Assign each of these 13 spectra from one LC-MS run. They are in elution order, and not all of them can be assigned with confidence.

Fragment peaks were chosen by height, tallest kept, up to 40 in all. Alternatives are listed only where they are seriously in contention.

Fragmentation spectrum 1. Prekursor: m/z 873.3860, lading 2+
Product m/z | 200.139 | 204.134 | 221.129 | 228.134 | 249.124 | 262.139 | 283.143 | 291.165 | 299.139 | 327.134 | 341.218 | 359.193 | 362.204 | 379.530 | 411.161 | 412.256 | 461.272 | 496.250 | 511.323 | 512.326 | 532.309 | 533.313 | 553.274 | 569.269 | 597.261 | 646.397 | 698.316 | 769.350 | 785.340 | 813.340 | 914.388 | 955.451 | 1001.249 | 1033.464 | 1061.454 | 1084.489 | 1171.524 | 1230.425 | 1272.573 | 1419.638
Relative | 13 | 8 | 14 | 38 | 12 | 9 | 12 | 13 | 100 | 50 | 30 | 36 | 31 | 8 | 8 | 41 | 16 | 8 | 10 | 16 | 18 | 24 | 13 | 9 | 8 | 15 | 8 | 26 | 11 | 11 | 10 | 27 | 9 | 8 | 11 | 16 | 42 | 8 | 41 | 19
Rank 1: YYFTSESVSEGHPDK
How sure: 99%
Molecular formula: C78H108N18O28
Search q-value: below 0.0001
Peak identities: y2 at 262.139 | y3 at 359.193 | y4 at 496.250 | y5 at 553.274 | y7 at 769.350 | y9 at 955.451 | y10 at 1084.489 | y11 at 1171.524 | y12 at 1272.573 | y13 at 1419.638 | b2 at 327.134 | a2 at 299.139 | int. FT-CO at 221.129 | int. FT at 249.124 | int. SEGH at 411.161

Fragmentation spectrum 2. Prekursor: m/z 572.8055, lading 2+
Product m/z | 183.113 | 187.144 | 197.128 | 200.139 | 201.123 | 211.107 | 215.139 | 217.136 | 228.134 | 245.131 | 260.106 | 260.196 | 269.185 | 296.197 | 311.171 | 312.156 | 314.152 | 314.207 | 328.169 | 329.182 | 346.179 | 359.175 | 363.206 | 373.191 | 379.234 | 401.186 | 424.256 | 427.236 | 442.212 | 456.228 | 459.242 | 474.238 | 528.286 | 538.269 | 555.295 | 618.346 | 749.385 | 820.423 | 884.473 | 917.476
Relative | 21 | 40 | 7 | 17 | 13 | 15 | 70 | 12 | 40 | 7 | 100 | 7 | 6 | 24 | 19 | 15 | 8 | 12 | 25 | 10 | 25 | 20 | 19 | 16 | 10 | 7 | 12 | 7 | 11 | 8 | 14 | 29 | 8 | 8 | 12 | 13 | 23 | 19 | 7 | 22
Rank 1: LNPAMTLDAAK
How sure: 90%
Molecular formula: C49H85N13O16S
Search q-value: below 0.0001
Peak identities: y6 at 618.346 | y7 at 749.385 | y8 at 820.423 | y9 at 917.476 | y9++ at 459.242 | b2 at 228.134 | y2-NH3 at 201.123 | b2-NH3 at 211.107 | a2 at 200.139 | int. MTL-H2O at 328.169 | int. MTL at 346.179 | int. PAMT at 401.186

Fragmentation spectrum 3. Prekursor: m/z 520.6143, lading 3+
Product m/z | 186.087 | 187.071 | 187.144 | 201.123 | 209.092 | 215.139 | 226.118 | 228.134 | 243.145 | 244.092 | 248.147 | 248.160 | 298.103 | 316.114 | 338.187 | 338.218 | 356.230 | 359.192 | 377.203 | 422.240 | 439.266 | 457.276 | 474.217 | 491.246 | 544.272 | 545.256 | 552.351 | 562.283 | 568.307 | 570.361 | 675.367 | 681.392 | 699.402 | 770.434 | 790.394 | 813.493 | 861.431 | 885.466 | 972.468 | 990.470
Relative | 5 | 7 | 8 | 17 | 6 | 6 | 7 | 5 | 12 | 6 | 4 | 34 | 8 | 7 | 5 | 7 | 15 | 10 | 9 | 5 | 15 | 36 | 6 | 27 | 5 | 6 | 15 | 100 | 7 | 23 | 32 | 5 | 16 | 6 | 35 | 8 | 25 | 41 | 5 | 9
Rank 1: NKLTIEADIANETK
How sure: 99%
Molecular formula: C66H114N18O25
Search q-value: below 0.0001
Peak identities: y2 at 248.160 | y3 at 377.203 | y4 at 491.246 | y5 at 562.283 | y6 at 675.367 | y6++ at 338.187 | y7 at 790.394 | y8 at 861.431 | y9 at 990.470 | b2 at 243.145 | b3 at 356.230 | b4 at 457.276 | b5 at 570.361 | b6 at 699.402 | b7 at 770.434 | b8 at 885.466 | y3-H2O at 359.192 | y4-NH3 at 474.217 | y5-H2O at 544.272 | y5-NH3 at 545.256 | y9-H2O at 972.468 | b2-NH3 at 226.118 | b3-H2O at 338.218 | b4-H2O at 439.266 | b5-H2O at 552.351 | b6-H2O at 681.392 | int. AN at 186.087 | int. AD at 187.071 | int. LT-CO at 187.144 | int. LT at 215.139 | int. NE at 244.092 | int. EAD-H2O at 298.103 | int. EAD at 316.114

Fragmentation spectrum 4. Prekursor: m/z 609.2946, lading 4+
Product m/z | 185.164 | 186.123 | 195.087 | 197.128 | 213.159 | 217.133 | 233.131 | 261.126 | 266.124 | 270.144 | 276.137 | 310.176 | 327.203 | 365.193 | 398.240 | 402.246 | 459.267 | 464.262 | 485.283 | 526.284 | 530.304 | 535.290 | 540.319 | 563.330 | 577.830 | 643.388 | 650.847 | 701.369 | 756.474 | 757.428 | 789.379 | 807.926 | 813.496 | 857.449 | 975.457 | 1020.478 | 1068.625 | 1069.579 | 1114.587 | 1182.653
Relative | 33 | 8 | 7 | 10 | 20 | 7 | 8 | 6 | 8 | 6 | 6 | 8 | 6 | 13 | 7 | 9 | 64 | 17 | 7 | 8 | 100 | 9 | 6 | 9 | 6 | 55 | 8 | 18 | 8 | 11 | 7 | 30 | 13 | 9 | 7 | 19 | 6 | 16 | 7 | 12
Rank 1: GHAVVVTDVGQHQMWTSQYYK
How sure: 90%
Molecular formula: C109H160N30O32S
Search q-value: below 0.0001
Peak identities: y2 at 310.176 | y6 at 789.379 | y7 at 975.457 | b2 at 195.087 | b3 at 266.124 | b4 at 365.193 | b5 at 464.262 | b6 at 563.330
Likely also present: VLM[Oxidation]KPATPGTGLIAGGAVR/3 at m/z 609.02, with b2 at 213.159 | y4 at 402.246 | y5 at 459.267 | y6 at 530.304 | y7 at 643.388 | y8 at 756.474 | b7 at 757.428 | y9 at 813.496 | b12 at 1182.653

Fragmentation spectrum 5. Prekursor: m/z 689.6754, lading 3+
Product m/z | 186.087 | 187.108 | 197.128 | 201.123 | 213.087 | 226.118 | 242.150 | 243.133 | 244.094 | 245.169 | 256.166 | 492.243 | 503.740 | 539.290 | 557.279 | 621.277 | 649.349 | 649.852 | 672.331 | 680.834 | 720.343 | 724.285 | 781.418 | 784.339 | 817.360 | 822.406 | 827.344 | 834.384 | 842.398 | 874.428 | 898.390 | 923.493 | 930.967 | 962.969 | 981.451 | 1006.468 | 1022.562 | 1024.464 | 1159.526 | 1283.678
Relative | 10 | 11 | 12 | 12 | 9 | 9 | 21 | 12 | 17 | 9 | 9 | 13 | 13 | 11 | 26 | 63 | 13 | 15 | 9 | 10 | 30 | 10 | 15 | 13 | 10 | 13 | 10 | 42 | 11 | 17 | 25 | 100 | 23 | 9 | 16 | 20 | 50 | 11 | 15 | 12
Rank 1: AALEGRPIDVFNYGNM[Oxidation]QR
How sure: 90%
Molecular formula: C89H139N27O28S
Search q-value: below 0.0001
Peak identities: y5 at 621.277 | y6 at 784.339 | y7 at 898.390 | y16++ at 962.969 | b3 at 256.166 | b9 at 923.493 | b10 at 1022.562 | b12 at 1283.678 | y5-CH4SO at 557.279 | y6-CH4SO at 720.343 | y7-CH4SO at 834.384 | y8-CH4SO at 981.451 | y16-CH4SO++ at 930.967

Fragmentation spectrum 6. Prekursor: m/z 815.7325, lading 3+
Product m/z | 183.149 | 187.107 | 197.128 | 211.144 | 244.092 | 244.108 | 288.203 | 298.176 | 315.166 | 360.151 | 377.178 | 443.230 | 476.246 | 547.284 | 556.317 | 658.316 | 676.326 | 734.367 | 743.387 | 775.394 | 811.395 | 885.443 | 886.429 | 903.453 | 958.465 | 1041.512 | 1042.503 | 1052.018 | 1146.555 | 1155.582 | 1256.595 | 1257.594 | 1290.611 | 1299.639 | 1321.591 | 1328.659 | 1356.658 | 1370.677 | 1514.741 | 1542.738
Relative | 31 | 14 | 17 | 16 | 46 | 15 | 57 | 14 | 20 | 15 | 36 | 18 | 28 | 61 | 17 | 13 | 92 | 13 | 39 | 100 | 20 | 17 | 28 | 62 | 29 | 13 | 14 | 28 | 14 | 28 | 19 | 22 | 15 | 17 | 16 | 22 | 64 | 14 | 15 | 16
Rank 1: GADVMLRPLSDGSGWQVEAVSDR
How sure: 99%
Molecular formula: C103H165N31O36S
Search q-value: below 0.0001
Peak identities: y3 at 377.178 | y4 at 476.246 | y5 at 547.284 | y6 at 676.326 | y7 at 775.394 | y8 at 903.453 | y10 at 1146.555 | y12 at 1290.611 | y19++ at 1052.018 | b3 at 244.092 | b7 at 743.387 | b11 at 1155.582 | b13 at 1299.639 | b14 at 1356.658 | b15 at 1542.738 | b17++ at 885.443 | y3-NH3 at 360.151 | y6-H2O at 658.316 | y8-NH3 at 886.429 | y8-H2O++ at 443.230 | a14 at 1328.659 | a15 at 1514.741 | int. PL-CO at 183.149 | int. VS at 187.107 | int. PL at 211.144 | int. GW at 244.108 | int. PLS at 298.176

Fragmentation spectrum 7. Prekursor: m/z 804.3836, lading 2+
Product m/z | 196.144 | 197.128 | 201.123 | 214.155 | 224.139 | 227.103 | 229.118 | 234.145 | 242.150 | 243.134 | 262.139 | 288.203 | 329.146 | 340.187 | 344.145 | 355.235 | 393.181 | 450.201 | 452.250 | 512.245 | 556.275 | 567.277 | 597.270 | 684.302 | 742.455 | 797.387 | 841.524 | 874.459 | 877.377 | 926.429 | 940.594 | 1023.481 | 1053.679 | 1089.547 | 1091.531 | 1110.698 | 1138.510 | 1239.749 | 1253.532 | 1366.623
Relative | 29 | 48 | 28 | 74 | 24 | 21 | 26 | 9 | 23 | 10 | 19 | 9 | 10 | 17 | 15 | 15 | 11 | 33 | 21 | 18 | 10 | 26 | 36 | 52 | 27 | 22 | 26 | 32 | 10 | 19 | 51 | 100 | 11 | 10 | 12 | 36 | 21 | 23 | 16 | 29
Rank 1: QLLDDPELSFGMDK
How sure: 99%
Molecular formula: C70H110N16O25S
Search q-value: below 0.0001
Peak identities: y2 at 262.139 | y3 at 393.181 | y4 at 450.201 | y5 at 597.270 | y6 at 684.302 | y7 at 797.387 | y8 at 926.429 | y9 at 1023.481 | y9++ at 512.245 | y10 at 1138.510 | y11 at 1253.532 | y12 at 1366.623 | b2 at 242.150 | b3 at 355.235 | b2-H2O at 224.139 | b4-H2O at 452.250 | b5-H2O at 567.277 | a2 at 214.155 | int. LS at 201.123 | int. PE at 227.103 | int. LD at 229.118 | int. EL at 243.134 | int. PEL at 340.187 | int. LDD at 344.145

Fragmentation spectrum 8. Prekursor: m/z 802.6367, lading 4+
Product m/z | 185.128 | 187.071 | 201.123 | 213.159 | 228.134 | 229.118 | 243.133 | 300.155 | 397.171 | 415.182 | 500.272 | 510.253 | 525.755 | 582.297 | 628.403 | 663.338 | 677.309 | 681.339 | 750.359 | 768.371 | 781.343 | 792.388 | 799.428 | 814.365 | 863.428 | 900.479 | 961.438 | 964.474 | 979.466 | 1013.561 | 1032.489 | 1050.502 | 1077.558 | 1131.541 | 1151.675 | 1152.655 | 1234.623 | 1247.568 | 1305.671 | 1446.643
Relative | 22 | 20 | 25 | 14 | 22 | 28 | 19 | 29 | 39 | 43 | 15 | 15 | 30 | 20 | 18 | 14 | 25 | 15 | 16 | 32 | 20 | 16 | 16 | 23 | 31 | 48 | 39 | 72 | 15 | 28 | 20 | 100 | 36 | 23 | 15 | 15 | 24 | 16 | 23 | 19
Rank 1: ELIGHMSPGGALAIADLDAEDGLFHNDATEK
How sure: 90%
Molecular formula: C138H215N37O49S
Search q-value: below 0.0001
Peak identities: y6 at 677.309 | y7 at 814.365 | y8 at 961.438 | y10 at 1131.541 | y13 at 1446.643 | y14++ at 781.343 | b2 at 243.133 | b6 at 681.339 | b7 at 768.371 | b10 at 979.466 | b11 at 1050.502 | b11++ at 525.755 | b12++ at 582.297 | b13 at 1234.623 | b7-H2O at 750.359 | b11-H2O at 1032.489 | int. AL at 185.128 | int. DL-CO at 201.123 | int. DL at 229.118
Likely also present: EGIDLLTAEDILM[Oxidation]R/2 at m/z 802.91, with b2 at 187.071 | b3 at 300.155 | b4 at 415.182 | y6 at 792.388 | y7 at 863.428 | y8 at 964.474 | y9 at 1077.558 | y11 at 1305.671

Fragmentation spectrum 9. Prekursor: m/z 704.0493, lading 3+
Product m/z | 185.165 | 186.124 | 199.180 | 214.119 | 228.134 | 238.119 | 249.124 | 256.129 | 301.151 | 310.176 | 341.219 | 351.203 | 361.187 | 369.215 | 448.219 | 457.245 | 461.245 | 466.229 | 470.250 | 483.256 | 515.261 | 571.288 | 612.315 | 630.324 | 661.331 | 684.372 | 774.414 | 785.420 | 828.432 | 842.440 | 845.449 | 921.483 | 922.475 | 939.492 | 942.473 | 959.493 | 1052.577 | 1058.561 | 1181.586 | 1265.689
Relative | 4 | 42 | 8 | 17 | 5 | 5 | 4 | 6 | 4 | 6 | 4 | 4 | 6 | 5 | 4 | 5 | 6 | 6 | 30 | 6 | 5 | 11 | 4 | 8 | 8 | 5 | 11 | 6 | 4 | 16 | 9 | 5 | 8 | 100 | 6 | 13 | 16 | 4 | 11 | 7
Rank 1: NVFTAQLAGGVLPGTINFYK
How sure: 99%
Molecular formula: C99H152N24O27
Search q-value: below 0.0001
Peak identities: y2 at 310.176 | y3 at 457.245 | y4 at 571.288 | y5 at 684.372 | y6 at 785.420 | y7 at 842.440 | y8 at 939.492 | y8++ at 470.250 | y9 at 1052.577 | y12 at 1265.689 | b2 at 214.119 | b3 at 361.187 | b6 at 661.331 | b7 at 774.414 | b8 at 845.449 | b10 at 959.493 | b11 at 1058.561 | y8-H2O at 921.483 | y8-NH3 at 922.475 | y8-H2O++ at 461.245 | b5-H2O at 515.261 | b8-NH3 at 828.432 | b10-NH3 at 942.473 | a2 at 186.124 | int. IN at 228.134 | int. PGT-H2O at 238.119 | int. FT at 249.124 | int. PGT at 256.129 | int. TAQ at 301.151 | int. LPGT at 369.215 | int. FTAQ at 448.219 | int. PGTIN at 483.256 | int. PGTINF at 630.324

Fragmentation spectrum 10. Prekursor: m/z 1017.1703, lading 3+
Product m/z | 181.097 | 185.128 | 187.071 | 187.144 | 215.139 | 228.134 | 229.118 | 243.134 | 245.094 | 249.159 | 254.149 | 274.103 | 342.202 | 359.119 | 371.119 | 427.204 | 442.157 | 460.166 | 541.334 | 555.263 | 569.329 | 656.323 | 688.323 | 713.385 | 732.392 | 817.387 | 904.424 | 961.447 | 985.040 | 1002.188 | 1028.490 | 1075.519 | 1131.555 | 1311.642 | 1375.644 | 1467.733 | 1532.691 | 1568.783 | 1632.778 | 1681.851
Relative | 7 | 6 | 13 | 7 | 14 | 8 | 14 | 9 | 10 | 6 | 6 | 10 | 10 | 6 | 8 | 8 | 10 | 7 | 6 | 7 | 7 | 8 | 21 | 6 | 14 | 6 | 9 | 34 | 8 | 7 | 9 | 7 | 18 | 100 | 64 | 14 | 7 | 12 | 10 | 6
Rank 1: ADGDTLGGIVELYITGVPM[Oxidation]GLGSYVQHDR
How sure: 90%
Molecular formula: C133H209N35O45S
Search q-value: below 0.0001
Peak identities: y3 at 427.204 | y4 at 555.263 | y6 at 817.387 | y7 at 904.424 | y8 at 961.447 | y10 at 1131.555 | y12 at 1375.644 | y12++ at 688.323 | y15 at 1632.778 | b2 at 187.071 | b4 at 359.119 | b5 at 460.166 | b11 at 1028.490 | y12-CH4SO at 1311.642 | y12-CH4SO++ at 656.323 | y14-CH4SO at 1467.733 | y15-CH4SO at 1568.783 | b5-H2O at 442.157 | int. TL-CO at 187.144 | int. TL at 215.139 | int. VQ at 228.134 | int. VE at 229.118 | int. EL at 243.134 | int. PM[Oxidation] at 245.094 | int. GVP at 254.149 | int. GDT at 274.103 | int. IVE at 342.202

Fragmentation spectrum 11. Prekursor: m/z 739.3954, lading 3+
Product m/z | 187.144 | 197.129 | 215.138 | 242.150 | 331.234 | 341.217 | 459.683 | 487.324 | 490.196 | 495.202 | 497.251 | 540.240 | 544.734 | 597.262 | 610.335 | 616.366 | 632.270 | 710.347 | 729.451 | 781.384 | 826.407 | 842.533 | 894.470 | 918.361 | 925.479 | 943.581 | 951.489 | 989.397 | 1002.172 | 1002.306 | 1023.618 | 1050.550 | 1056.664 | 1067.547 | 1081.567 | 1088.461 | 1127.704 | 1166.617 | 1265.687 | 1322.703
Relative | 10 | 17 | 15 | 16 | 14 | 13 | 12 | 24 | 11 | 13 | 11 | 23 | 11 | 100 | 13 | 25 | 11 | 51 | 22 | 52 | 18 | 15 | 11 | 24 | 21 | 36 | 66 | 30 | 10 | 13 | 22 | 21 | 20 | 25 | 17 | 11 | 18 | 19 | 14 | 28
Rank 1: GAIPVYHLSEVVGLALGYSDR
How sure: 90%
Molecular formula: C101H158N26O30
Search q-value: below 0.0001
Peak identities: y4 at 540.240 | y5 at 597.262 | y6 at 710.347 | y7 at 781.384 | y8 at 894.470 | y9 at 951.489 | y10 at 1050.550 | b3 at 242.150 | b10 at 1067.547 | b11 at 1166.617 | b12 at 1265.687 | b13 at 1322.703 | int. PV at 197.129 | int. VGLA at 341.217 | int. PVYH at 497.251 | int. PVYHL at 610.335
Likely also present: AAAEM[Oxidation]AAGNDAVAITLLEGVLAK/3 at m/z 739.06, with y3 at 331.234 | y5 at 487.324 | b5 at 490.196 | y6 at 616.366 | b7 at 632.270 | y7 at 729.451 | y8 at 842.533 | b10 at 918.361 | y9 at 943.581 | b11 at 989.397 | y10 at 1056.664 | b12 at 1088.461 | y11 at 1127.704

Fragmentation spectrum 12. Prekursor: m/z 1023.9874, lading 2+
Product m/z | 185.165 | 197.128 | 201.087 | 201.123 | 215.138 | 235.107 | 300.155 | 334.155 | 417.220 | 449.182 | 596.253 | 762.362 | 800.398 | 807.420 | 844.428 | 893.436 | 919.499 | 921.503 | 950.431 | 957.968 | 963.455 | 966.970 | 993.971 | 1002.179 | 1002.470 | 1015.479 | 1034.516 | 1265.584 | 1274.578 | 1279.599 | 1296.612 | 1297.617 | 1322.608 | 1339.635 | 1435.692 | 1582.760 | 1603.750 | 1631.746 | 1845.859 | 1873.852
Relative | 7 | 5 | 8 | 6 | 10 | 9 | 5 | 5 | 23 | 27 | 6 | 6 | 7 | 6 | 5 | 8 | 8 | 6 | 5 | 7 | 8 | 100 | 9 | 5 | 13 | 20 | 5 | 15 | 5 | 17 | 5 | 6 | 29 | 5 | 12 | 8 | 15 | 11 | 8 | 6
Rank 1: M[Oxidation]KVPDYVSVWFEDM[Oxidation]IR
How sure: 60%
Peak identities: y10 at 1297.617 | y10-H2O at 1279.599 | precursor-NH3++ at 1015.479

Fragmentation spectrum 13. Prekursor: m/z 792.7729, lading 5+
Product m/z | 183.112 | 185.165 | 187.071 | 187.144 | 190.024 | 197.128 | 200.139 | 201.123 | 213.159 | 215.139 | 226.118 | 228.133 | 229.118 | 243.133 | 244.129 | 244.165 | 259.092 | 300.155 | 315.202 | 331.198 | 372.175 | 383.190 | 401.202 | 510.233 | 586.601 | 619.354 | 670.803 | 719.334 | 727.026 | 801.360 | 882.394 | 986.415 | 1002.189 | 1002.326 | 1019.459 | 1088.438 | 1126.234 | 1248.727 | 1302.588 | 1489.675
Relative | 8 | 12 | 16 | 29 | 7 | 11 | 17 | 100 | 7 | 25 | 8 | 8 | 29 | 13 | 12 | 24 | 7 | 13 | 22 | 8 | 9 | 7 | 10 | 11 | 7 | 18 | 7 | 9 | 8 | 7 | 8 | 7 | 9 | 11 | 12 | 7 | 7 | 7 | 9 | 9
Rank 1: DLGEITIEEIDKWFDTGLEHEGWNLHYDSWSPK
How sure: 90%
Molecular formula: C181H255N43O58
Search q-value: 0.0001
Peak identities: y2 at 244.165 | y3 at 331.198 | y6 at 719.334 | y7 at 882.394 | y8 at 1019.459 | y8++ at 510.233 | y12 at 1489.675 | y21++ at 1302.588 | b2 at 229.118 | y13-NH3++ at 801.360 | a2 at 201.123 | int. GE at 187.071 | int. IT-CO at 187.144 | int. IT-H2O at 197.128 | int. NL-CO at 200.139 | int. IT at 215.139 | int. NL at 228.133 | int. EI at 243.133 | int. DK at 244.129 | int. EE at 259.092 | int. LGE at 300.155 | int. IEE at 372.175 | int. GEIT at 401.202

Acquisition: Source organism: Chlorobaculum tepidum TLS. The protein sample was treated with trypsin for digestion. Fragmentation used: HCD.